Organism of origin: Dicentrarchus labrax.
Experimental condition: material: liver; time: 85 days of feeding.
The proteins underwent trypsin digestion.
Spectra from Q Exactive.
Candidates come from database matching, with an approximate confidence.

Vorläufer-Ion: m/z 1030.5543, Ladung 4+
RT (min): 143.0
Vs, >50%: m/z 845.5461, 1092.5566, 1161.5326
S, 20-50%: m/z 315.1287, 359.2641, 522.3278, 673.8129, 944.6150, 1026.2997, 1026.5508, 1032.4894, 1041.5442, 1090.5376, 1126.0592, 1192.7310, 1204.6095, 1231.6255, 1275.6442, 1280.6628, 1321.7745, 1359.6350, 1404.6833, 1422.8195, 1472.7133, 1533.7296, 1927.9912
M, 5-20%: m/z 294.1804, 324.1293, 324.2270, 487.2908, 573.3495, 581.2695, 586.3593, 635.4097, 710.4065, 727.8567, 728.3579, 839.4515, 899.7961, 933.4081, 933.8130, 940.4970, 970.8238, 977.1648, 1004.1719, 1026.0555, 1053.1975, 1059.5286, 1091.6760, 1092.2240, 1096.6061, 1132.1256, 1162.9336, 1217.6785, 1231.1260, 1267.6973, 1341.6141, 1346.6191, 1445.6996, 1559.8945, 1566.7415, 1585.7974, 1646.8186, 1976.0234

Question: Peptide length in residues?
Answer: 37 residues in total.

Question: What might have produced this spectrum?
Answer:
1. VMDRPGNYVEPTIITGLAHDAPIVHTETFVPILYVLK (confidence 99%)

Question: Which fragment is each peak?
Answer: {"324.1293": "int AHD", "324.2270": "int PIL", "359.2641": "y_3+", "487.2908": "int PILY", "522.3278": "y_4+", "581.2695": "b_10++", "586.3593": "int PILYV", "635.4097": "y_5+", "727.8567": "b_13-H2O++", "728.3579": "b_13-H2O++ M+1", "845.5461": "y_7+", "899.7961": "b_25+++", "944.6150": "y_8+", "1026.0555": "parent-H2O++++", "1026.2997": "parent-NH3++++", "1026.5508": "parent-NH3++++ M+1", "1032.4894": "b_9+", "1090.5376": "b_20++", "1091.6760": "y_9+", "1092.2240": "b_30+++", "1092.5566": "b_30+++ M+1", "1096.6061": "y_19++", "1126.0592": "b_21++", "1132.1256": "y_20++", "1161.5326": "b_10+", "1192.7310": "y_10+", "1231.1260": "b_23++", "1231.6255": "b_23++ M+1", "1267.6973": "y_23++", "1280.6628": "b_24++", "1321.7745": "y_11+", "1341.6141": "b_12-H2O+", "1359.6350": "b_12+", "1422.8195": "y_12+", "1472.7133": "b_13+", "1585.7974": "b_14+", "1927.9912": "b_18+"}

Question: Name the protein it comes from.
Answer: Alpha-aminoadipic semialdehyde dehydrogenase (aldh7a1, A0A8P4GDB5), residues 404 to 440.

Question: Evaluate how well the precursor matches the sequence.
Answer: Calculation gives m/z 1030.5551, hence an error of -0.8 ppm.

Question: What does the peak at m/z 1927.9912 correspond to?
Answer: The signal at m/z 1927.9912 corresponds to b_18+, namely the first 18 residues (VMDRPGNYVEPTIITGLA), charge 1+.

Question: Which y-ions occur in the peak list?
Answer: y3, y4, y5, y7, y8, y9, y10, y11, y12, y19, y20 and y23.